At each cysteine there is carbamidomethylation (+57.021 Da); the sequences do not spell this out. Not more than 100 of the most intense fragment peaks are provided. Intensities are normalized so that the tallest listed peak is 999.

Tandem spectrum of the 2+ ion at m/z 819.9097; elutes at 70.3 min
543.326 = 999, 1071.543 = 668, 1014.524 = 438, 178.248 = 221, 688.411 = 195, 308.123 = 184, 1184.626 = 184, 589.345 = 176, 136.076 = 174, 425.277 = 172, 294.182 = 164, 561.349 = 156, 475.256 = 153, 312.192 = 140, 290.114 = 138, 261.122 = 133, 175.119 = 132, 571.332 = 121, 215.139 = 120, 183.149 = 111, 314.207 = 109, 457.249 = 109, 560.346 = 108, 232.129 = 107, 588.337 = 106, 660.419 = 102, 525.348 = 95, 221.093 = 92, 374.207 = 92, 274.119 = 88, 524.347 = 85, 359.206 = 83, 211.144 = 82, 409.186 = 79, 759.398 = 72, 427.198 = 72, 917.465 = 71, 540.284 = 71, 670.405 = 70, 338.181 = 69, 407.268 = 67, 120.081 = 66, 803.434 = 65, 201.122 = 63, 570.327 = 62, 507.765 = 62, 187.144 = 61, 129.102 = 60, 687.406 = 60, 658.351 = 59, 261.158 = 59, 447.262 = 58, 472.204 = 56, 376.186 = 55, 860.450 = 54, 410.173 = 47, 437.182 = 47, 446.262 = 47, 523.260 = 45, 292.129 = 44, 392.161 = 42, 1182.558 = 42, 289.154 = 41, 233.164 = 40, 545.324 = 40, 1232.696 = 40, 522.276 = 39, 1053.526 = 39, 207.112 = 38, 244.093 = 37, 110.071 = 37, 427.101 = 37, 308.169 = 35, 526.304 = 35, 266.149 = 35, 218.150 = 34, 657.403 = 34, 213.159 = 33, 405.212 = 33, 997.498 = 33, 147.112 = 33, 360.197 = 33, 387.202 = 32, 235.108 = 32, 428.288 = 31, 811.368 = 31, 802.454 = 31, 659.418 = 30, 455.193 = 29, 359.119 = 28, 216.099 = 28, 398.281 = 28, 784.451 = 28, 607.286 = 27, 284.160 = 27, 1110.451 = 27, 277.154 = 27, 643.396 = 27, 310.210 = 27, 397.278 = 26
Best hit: YGSFLGPGTTDPASIR
Match probability: 0.99
Elemental formula: C73H111N19O24
Calculated monoisotopic mass: 1637.8049 Da
Precursor error: -0.1 ppm
Matched intensity: 46%
Observed mass: 1637.805 Da
Peak annotations: y1 (175.12), y5 (543.33), y6 (658.35), y7 (759.40), y8 (860.45), y9 (917.47), y10 (1014.52), y10 2+ (507.77), y11 (1071.54), y12 (1184.63), b2 (221.09), b3 (308.12), b4 (455.19), y5-NH3 (526.30), y10-NH3 (997.50), y11-H2O (1053.53), b3-H2O (290.11), b4-H2O (437.18), b6-H2O (607.29), a4 (427.20), SI internal (201.12), SF-CO internal (207.11), FL-CO internal (233.16), SF internal (235.11), FL internal (261.16), GSF-H2O internal (274.12), GSF internal (292.13), GSFL internal (405.21), PGTTD internal (472.20), imm F (120.08), imm Y (136.08)

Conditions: The sample comes from Moorella thermoacetica ATCC 39073. Proteolysis: trypsin. Note that the data were acquired on Orbitrap Fusion Lumos with HCD fragmentation.